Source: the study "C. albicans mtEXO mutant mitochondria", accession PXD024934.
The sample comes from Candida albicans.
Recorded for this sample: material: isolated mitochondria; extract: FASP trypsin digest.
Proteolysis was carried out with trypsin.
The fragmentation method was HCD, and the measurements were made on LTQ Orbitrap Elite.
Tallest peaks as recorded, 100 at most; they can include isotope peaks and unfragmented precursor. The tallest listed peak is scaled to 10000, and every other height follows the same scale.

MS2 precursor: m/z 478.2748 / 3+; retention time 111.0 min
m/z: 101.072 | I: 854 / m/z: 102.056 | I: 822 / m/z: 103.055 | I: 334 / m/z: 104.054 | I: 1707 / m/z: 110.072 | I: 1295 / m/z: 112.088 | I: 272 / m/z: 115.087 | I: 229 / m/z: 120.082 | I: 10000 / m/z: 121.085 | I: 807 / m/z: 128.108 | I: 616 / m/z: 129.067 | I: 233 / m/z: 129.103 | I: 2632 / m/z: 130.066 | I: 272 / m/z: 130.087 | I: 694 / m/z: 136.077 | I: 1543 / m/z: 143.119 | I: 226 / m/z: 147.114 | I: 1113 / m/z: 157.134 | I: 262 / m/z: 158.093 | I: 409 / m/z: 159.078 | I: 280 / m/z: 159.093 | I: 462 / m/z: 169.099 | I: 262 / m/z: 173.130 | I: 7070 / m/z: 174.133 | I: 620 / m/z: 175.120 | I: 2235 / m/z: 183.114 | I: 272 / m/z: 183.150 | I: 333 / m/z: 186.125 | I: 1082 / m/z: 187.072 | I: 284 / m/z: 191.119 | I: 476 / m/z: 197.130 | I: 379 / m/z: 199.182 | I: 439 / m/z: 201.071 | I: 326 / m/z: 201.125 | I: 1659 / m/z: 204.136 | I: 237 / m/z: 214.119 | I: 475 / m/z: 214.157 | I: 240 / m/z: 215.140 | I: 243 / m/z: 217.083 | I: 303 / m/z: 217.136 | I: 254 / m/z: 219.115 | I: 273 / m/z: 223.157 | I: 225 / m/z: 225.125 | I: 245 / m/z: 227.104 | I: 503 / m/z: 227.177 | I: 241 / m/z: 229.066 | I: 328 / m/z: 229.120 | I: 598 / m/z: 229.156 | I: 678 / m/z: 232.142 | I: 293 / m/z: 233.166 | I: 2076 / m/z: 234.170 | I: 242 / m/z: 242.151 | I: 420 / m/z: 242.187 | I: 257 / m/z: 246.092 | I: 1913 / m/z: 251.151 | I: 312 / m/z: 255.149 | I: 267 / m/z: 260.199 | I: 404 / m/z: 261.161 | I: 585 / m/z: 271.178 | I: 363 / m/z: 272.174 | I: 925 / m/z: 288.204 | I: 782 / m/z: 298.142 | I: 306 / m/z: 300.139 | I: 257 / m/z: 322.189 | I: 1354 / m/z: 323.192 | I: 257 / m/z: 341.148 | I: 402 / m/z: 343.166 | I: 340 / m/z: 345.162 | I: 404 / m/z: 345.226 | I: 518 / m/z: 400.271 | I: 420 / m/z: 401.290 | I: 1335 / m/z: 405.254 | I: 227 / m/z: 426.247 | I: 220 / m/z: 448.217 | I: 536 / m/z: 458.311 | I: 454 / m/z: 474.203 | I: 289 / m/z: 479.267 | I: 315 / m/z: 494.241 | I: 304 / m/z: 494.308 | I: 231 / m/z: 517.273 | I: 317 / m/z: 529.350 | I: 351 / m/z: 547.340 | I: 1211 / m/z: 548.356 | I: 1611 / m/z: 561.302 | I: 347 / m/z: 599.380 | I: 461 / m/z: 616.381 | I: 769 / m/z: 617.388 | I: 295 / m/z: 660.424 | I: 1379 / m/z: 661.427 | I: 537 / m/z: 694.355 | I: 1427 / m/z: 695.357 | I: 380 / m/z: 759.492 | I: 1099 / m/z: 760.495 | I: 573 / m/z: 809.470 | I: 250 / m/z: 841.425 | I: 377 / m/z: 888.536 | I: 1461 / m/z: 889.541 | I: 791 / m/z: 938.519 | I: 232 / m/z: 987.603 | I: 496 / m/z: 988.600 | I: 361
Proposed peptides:
  SIMNVEVLFKPR, secure, 99%
PTMs: none
Monoisotopic mass: 1431.7908 Da
Matched intensity: 57%
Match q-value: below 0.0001
Taxon: Candida albicans
Neutral mass: 1431.803 Da
Residues the ladder does not order: S1-I2, M3-N4
Explained peaks: 175.120 is y1, 272.174 is y2, 400.271 is y3, 547.340 is y4, 660.424 is y5, 759.492 is y6, 888.536 is y7, 987.603 is y8, 494.308 is y8++, 201.125 is b2, 158.093 is y1-NH3, 255.149 is y2-NH3, 183.114 is b2-H2O, 173.130 is a2, 186.125 is int. NV-CO, 214.119 is int. NV, 229.120 is int. VE, 233.166 is int. LF-CO, 246.092 is int. MN, 261.161 is int. LF, 343.166 is int. NVE, 345.162 is int. MNV, 474.203 is int. MNVE, 102.056 is immonium E, 104.054 is immonium M, 112.088 is immonium R-NH3, 120.082 is immonium F, 121.085 is immonium F isotope, 174.133 is a2 isotope, 234.170 is int. LF-CO isotope, 661.427 is y5 isotope, 760.495 is y6 isotope, 889.541 is y7 isotope, 988.600 is y8 isotope